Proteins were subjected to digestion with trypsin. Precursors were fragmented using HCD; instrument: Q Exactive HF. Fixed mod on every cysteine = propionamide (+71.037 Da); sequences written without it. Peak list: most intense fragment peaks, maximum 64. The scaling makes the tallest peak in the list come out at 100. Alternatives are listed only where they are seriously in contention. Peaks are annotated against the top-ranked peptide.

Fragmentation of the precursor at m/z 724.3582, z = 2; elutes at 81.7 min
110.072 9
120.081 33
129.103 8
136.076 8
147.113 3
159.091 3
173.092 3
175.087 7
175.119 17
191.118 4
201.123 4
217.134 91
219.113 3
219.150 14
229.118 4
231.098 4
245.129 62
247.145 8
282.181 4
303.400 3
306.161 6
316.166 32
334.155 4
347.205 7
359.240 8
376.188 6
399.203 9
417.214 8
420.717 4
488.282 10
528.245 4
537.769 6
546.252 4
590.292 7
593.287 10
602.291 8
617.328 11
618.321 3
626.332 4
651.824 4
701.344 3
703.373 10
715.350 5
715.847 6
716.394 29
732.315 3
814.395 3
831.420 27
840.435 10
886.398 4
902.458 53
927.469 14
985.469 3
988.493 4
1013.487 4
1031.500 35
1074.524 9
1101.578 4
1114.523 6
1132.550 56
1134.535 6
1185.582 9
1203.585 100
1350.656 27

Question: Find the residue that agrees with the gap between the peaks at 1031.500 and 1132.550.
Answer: Spacing 101.050 -> threonine (T), residue mass 101.048.

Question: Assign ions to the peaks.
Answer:
immonium F 120.081
AT internal 173.092
y1 175.119
FA-28 internal 191.118
VE-28 internal 201.123
a2 217.134
FA internal 219.113
VE internal 229.118
TE internal 231.098
b2 245.129
b3 316.166
y3 359.240
b4-18 399.203
b4 417.214
y4 488.282
b5-18 528.245
b5 546.252
y11-18^2 593.287
y11^2 602.291
y5 617.328
parent-18^2 715.350
parent-17^2 715.847
y6 716.394
b7 732.315
y7-17 814.395
y7 831.420
y8 902.458
y9-18 1013.487
y9 1031.500
y10 1132.550
y11-18 1185.582
y11 1203.585
y12 1350.656

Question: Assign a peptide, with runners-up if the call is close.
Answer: PFATEADVEEALR (almost certain, 99%)

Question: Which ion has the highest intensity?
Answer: It is y11 at m/z 1203.585: the last 11 residues (ATEADVEEALR), charge 1+.

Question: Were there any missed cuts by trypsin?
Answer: Zero missed sites.